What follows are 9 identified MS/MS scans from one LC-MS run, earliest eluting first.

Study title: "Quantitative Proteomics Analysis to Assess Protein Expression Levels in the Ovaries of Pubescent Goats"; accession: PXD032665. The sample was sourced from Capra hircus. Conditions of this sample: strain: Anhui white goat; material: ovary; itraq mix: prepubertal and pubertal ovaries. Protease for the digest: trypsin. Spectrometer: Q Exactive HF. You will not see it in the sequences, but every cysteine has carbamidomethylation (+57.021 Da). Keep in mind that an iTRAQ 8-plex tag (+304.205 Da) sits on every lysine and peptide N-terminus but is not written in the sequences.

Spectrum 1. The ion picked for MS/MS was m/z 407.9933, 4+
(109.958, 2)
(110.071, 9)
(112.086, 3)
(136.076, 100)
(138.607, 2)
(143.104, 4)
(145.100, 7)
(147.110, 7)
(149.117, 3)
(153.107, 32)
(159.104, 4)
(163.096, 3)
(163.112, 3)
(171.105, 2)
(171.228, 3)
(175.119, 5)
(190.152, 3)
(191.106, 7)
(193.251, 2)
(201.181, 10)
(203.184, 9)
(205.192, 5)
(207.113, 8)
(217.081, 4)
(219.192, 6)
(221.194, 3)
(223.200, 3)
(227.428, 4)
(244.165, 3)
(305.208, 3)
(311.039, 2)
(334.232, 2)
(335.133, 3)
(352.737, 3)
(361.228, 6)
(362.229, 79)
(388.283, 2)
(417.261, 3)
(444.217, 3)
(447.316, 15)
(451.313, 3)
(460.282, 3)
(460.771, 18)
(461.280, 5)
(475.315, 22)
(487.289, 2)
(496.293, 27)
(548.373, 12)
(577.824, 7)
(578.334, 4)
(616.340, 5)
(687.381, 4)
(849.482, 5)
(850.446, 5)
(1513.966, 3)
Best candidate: GIYASERPK 99%
Marked peaks:
- y1, 451.313
- y2, 548.373
- y3(2+), 352.737
- y4(2+), 417.261
- y5(2+), 460.771
- y6(2+), 496.293
- y7(2+), 577.824
- b1, 362.229
- b2, 475.315
- y6-H2O(2+), 487.289
- a1, 334.232
- a2, 447.316
- int SE, 217.081
- int ASER, 444.217
- Imm-R-NH3, 112.086
- Imm-Y, 136.076
- cleaved tag, 305.208

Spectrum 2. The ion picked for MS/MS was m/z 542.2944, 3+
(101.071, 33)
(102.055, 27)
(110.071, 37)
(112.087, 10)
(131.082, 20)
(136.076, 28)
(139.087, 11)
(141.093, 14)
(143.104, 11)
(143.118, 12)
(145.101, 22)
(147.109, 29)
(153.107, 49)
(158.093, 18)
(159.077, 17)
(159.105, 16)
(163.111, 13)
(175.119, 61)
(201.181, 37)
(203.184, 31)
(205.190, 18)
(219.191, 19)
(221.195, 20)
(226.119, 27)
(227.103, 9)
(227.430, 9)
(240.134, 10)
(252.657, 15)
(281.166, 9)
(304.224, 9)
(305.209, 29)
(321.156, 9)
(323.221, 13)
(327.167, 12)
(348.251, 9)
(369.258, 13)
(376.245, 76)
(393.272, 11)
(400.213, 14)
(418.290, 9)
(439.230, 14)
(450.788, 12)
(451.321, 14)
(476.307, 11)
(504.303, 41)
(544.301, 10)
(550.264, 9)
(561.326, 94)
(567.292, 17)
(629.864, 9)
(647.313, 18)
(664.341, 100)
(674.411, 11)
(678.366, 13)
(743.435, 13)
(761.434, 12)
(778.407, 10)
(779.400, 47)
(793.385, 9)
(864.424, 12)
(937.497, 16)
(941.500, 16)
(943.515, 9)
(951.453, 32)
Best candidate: AQGISAEPQTYR 90%
Marked peaks:
- y1, 175.119
- y3, 439.230
- y4, 567.292
- y5, 664.341
- y6, 793.385
- y7, 864.424
- y8, 951.453
- b1, 376.245
- b2, 504.303
- b3, 561.326
- b4, 674.411
- b5, 761.434
- y1-NH3, 158.093
- y2-NH3, 321.156
- y4-NH3, 550.264
- y5-NH3, 647.313
- b3-NH3, 544.301
- b5-H2O, 743.435
- b7-H2O, 943.515
- a1, 348.251
- a2, 476.307
- int SA-CO, 131.082
- int SA, 159.077
- int PQ, 226.119
- int EP, 227.103
- int PQT, 327.167
- Imm-Q, 101.071
- Imm-E, 102.055
- Imm-R-NH3, 112.087
- Imm-Y, 136.076

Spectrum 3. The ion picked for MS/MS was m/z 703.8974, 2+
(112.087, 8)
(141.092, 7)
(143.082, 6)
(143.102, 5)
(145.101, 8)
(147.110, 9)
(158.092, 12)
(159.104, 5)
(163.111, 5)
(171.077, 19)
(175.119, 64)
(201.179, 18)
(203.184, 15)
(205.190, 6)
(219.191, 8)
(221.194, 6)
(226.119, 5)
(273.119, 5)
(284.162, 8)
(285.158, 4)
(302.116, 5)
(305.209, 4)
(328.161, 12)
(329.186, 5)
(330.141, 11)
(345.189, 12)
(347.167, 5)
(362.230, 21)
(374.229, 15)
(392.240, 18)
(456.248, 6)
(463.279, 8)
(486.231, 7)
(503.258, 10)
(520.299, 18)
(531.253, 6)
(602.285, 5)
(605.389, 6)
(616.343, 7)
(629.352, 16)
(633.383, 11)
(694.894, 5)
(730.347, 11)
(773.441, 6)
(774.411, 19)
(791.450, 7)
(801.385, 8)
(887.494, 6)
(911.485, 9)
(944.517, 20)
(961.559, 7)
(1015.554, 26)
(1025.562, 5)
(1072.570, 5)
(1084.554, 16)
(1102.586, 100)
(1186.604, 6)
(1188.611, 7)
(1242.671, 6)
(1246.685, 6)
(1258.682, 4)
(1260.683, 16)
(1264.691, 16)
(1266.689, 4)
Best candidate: SAGIASLGVGDR 99%
Marked peaks:
- y1, 175.119
- y3, 347.167
- y5, 503.258
- y6, 616.343
- y8, 774.411
- y9, 887.494
- y10, 944.517
- y11, 1015.554
- b1, 392.240
- b2, 463.279
- b3, 520.299
- b4, 633.383
- b6, 791.450
- b8, 961.559
- y1-NH3, 158.092
- y2-NH3, 273.119
- y3-NH3, 330.141
- y5-NH3, 486.231
- b6-H2O, 773.441
- a4, 605.389
- precursor-H2O(2+), 694.894
- Imm-R-NH3, 112.087

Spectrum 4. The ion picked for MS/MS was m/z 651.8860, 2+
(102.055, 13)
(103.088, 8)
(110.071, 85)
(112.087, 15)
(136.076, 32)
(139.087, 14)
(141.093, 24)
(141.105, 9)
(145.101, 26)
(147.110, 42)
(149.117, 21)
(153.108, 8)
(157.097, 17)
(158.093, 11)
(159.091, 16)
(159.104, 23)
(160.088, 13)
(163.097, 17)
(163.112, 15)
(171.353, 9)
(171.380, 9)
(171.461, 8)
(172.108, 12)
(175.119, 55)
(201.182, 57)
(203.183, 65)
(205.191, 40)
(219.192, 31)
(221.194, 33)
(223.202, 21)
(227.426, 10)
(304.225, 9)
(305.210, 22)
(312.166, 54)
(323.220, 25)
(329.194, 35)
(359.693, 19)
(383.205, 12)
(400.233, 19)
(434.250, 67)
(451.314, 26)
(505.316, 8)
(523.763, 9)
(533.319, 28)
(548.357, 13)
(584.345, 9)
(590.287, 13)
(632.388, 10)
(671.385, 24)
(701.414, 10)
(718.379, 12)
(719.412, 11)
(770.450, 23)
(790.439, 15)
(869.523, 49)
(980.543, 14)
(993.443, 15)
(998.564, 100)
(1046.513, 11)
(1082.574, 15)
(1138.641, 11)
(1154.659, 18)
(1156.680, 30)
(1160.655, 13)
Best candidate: EVVSALAPGR 99%
Marked peaks:
- y1, 175.119
- y3, 329.194
- y4, 400.233
- y6, 584.345
- y7, 671.385
- y8, 770.450
- y9, 869.523
- b1, 434.250
- b2, 533.319
- b3, 632.388
- b4, 719.412
- y1-NH3, 158.093
- y3-NH3, 312.166
- y4-NH3, 383.205
- b4-H2O, 701.414
- Imm-E, 102.055
- Imm-R-NH3, 112.087
- cleaved tag, 305.210

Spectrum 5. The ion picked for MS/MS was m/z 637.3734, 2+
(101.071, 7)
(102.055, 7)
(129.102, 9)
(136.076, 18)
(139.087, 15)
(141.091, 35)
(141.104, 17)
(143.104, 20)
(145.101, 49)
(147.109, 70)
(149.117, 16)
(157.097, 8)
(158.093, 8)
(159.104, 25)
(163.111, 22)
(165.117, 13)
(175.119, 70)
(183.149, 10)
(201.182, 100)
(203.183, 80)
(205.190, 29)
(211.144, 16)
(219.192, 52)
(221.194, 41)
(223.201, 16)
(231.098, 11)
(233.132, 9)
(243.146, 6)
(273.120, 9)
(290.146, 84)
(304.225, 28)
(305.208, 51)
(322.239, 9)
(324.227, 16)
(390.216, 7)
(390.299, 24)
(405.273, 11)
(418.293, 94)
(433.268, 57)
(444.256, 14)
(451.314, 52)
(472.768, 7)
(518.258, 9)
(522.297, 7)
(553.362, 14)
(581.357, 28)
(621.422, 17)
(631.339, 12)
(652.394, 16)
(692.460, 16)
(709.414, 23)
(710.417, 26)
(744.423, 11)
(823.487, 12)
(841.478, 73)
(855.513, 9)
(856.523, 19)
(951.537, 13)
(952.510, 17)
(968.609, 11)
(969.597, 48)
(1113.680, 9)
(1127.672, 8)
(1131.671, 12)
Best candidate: QPLLLDDR 99%
Marked peaks:
- y1, 175.119
- y2, 290.146
- y4, 518.258
- y5, 631.339
- y6, 744.423
- y7, 841.478
- b1, 433.268
- y1-NH3, 158.093
- y2-NH3, 273.120
- a1, 405.273
- int PLL, 324.227
- Imm-Q, 101.071

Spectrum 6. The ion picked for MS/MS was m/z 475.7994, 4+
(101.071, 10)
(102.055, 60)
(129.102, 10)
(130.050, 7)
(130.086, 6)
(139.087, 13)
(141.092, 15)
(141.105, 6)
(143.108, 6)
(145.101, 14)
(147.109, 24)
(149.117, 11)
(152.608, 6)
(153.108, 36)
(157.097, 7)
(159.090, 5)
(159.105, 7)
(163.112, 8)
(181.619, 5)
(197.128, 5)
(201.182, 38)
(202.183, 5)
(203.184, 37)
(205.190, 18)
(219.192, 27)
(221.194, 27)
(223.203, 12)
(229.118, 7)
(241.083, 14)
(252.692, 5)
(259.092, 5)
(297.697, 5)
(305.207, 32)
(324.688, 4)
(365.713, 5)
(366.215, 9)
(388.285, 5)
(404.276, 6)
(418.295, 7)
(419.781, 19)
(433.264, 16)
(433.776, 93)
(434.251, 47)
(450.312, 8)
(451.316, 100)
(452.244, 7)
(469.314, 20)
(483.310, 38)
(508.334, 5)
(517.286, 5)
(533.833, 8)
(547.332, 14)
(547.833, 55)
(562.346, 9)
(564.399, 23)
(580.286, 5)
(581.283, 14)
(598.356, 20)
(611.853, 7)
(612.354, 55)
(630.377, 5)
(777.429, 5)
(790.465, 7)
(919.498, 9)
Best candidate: EKVEELIK 99%
Marked peaks:
- y1, 451.316
- y2, 564.399
- b1, 434.251
- b2(2+), 433.776
- b3(2+), 483.310
- b4(2+), 547.833
- b5(2+), 612.354
- Imm-E, 102.055
- cleaved tag, 305.207

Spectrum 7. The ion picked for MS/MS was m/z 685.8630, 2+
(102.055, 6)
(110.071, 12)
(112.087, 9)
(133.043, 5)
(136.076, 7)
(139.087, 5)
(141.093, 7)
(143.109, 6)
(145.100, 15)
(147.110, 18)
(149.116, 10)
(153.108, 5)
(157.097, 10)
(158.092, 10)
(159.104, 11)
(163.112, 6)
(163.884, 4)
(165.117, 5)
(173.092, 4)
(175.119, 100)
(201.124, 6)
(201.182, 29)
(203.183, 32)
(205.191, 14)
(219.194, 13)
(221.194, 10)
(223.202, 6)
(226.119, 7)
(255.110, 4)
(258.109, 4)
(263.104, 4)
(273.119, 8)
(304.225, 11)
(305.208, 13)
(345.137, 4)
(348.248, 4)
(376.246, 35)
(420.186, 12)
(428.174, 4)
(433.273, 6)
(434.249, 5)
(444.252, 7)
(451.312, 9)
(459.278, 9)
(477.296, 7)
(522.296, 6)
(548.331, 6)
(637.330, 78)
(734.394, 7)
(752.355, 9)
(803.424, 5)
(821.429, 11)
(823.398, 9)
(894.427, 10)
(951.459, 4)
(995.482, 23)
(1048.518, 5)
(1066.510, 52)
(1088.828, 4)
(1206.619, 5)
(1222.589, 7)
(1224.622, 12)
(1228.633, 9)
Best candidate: ATAADSLFDR 99%
Marked peaks:
- y1, 175.119
- y5, 637.330
- y6, 752.355
- y7, 823.398
- y8, 894.427
- y9, 995.482
- b1, 376.246
- b2, 477.296
- b3, 548.331
- b5, 734.394
- b6, 821.429
- y1-NH3, 158.092
- y2-NH3, 273.119
- y3-NH3, 420.186
- b2-H2O, 459.278
- b6-H2O, 803.424
- a1, 348.248
- int TA, 173.092
- int SL, 201.124
- int AAD, 258.109
- int AADS, 345.137
- Imm-R-NH3, 112.087

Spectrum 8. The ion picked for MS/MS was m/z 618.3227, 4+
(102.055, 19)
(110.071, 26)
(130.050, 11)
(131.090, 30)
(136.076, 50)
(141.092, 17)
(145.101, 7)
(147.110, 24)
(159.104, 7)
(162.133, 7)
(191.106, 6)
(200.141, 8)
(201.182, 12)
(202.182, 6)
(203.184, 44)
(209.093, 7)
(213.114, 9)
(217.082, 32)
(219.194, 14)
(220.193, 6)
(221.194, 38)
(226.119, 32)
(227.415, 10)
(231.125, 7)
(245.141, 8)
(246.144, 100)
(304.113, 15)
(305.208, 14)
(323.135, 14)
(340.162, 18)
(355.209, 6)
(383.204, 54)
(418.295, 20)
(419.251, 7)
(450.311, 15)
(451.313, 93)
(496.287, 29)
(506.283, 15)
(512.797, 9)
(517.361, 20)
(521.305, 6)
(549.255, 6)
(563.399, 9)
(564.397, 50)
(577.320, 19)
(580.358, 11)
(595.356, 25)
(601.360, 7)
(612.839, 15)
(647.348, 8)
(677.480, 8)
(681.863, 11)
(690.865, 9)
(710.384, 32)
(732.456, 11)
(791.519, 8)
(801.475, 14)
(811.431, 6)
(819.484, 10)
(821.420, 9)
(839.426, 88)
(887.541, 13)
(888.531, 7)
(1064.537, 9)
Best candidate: LVPMAAHEASSLYSEEK 90%
Marked peaks:
- y1, 451.313
- y2, 580.358
- y3(2+), 355.209
- b1, 418.295
- b2, 517.361
- b6, 887.541
- b7(2+), 512.797
- b8(2+), 577.320
- b9(2+), 612.839
- b10-H2O(2+), 647.348
- b11-H2O(2+), 690.865
- Imm-E, 102.055
- Imm-H, 110.071
- Imm-Y, 136.076

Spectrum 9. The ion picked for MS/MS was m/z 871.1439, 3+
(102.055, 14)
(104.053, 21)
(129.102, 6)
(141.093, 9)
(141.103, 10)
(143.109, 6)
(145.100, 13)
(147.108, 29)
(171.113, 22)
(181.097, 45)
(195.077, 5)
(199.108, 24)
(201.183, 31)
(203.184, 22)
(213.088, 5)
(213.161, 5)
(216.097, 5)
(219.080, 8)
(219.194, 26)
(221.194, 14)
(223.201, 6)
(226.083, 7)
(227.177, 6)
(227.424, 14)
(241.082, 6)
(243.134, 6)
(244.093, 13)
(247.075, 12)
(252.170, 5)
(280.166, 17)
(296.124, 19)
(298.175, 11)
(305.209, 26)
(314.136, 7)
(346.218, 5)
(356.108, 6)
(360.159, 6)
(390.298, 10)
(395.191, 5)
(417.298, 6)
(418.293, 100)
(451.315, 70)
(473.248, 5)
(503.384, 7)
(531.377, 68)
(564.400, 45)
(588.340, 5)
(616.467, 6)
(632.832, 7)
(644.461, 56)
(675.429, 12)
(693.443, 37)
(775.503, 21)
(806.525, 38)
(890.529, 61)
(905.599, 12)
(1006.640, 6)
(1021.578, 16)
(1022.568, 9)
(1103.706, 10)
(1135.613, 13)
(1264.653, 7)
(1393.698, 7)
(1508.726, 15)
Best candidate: ILLMDMNEEDPTVLELK 99%
Marked peaks:
- y1, 451.315
- y2, 564.400
- y3, 693.443
- y4, 806.525
- y5, 905.599
- y6, 1006.640
- y7, 1103.706
- b1, 418.293
- b2, 531.377
- b3, 644.461
- b4, 775.503
- b5, 890.529
- b6, 1021.578
- b7, 1135.613
- b8, 1264.653
- b9, 1393.698
- b10, 1508.726
- y3-H2O, 675.429
- a1, 390.298
- a2, 503.384
- a3, 616.467
- int PT-CO, 171.113
- int PT-H2O, 181.097
- int PT, 199.108
- int DP, 213.088
- int VL, 213.161
- int NE-CO, 216.097
- int MD-CO, 219.080
- int NE-H2O, 226.083
- int LL, 227.177
- int LE, 243.134
- int NE, 244.093
- int MD, 247.075
- int PTV-H2O, 280.166
- int DPT-H2O, 296.124
- int PTV, 298.175
- int DPT, 314.136
- int LMD, 360.159
- Imm-E, 102.055
- Imm-M, 104.053